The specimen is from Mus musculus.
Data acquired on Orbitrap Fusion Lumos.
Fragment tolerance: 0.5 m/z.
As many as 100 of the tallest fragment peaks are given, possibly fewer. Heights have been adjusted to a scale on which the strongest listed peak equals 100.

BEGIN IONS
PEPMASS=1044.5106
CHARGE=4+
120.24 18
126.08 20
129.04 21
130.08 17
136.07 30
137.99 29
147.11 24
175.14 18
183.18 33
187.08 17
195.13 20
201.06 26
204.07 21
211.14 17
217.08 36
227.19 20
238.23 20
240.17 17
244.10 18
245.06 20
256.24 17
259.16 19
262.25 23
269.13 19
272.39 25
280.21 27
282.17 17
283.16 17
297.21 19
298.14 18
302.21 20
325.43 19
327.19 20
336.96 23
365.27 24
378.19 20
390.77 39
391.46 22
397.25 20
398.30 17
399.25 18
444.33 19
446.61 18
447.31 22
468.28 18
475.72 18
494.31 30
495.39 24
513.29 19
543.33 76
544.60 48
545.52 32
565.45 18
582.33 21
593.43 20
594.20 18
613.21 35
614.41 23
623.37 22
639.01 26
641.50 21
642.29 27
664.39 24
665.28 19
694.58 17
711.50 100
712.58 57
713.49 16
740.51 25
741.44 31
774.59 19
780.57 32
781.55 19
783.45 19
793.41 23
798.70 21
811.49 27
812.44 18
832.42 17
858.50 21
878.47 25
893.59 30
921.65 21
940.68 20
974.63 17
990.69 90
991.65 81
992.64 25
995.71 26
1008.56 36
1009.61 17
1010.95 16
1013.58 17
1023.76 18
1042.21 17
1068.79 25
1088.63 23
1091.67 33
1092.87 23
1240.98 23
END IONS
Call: FPPGLEVAEQSSGELGPGNEPAAHSLWDLTPLS[+79.9663]PAPLASR (prob. 0.98)
Mods: phosphorylation on S33
Calculated mass: 4174.0049 Da
Precursor error: +2.0 ppm
Backbone bonds with an ion: 13 of 39
Organism: Mus musculus
Ion assignments: 175.14 is y1, 262.25 is y2, 543.33 is y5, 272.39 is y5^2, 711.50 is y7, 878.47 is y8, 1088.63 is y10, 1240.98 is y23^2, 399.25 is b4, 641.50 is b6, 740.51 is b7, 811.49 is b8, 940.68 is b9, 1068.79 is b10, 780.57 is y8-98, 390.77 is y8-98^2, 893.59 is y9-98, 990.69 is y10-98, 1091.67 is y11-98, 227.19 is b2-18, 494.31 is b5-18, 623.37 is b6-18, 217.08 is a2, 712.58 is y7+i, 781.55 is y8-98+i, 812.44 is b8+i, 1092.87 is y11-98+i